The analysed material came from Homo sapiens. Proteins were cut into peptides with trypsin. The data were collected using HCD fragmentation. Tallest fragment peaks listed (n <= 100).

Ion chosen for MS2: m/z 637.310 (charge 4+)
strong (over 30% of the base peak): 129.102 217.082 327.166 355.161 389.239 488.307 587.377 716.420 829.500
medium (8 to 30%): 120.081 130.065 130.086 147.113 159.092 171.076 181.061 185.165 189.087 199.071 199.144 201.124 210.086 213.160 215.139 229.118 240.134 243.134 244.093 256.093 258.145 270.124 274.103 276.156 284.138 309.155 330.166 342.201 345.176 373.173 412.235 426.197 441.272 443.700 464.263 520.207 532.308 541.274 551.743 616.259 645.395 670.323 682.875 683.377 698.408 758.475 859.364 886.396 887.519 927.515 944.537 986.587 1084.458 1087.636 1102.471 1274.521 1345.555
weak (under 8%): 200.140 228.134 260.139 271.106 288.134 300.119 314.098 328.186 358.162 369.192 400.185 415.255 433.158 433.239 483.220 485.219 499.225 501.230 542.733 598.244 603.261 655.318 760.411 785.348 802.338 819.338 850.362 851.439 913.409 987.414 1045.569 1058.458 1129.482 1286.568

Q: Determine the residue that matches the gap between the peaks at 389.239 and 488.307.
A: Observed difference: 99.068. Matching residue: valine (V). Residue mass: 99.068.

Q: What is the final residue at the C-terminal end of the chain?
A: K, lysine.

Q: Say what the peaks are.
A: 147.113 [y(1)]; 276.156 [y(2)]; 389.239 [y(3)]; 488.307 [y(4)]; 587.377 [y(5)]; 716.420 [y(6)]; 829.500 [y(7)]; 415.255 [y(7)^2]; 944.537 [y(8)]; 1045.569 [y(9)]; 217.082 [b(2)]; 274.103 [b(3)]; 373.173 [b(4)]; 501.230 [b(6)]; 616.259 [b(7)]; 859.364 [b(16)^2]; 129.102 [y(1)-18]; 130.086 [y(1)-17]; 258.145 [y(2)-18]; 698.408 [y(6)-18]; 199.071 [b(2)-18]; 256.093 [b(3)-18]; 355.161 [b(4)-18]; 426.197 [b(5)-18]; 483.220 [b(6)-18]; 598.244 [b(7)-18]; 850.362 [b(16)-18^2]; 189.087 [a(2)]; 345.176 [a(4)]; 185.165 [internal VL-28]; 199.144 [internal VV]; 201.124 [internal DL-28]; 213.160 [internal VL]; 215.139 [internal LE-28]; 228.134 [internal GVA]; 229.118 [internal DL]; 243.134 [internal LE]; 244.093 [internal AGD]; 284.138 [internal PW]; 328.186 [internal EVV]; 330.166 [internal TDL]; 342.201 [internal LEV]; 358.162 [internal DLE]; 412.235 [internal PWK]; 433.158 [internal TDTD]; 441.272 [internal LEVV]; 541.274 [internal PWKE]; 670.323 [internal PWKEE]; 159.092 [imm(W)]

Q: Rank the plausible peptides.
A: ESGVAGDPWKEETDTDLEVVLEK
Est. probability: 0.99
Other contenders: n/a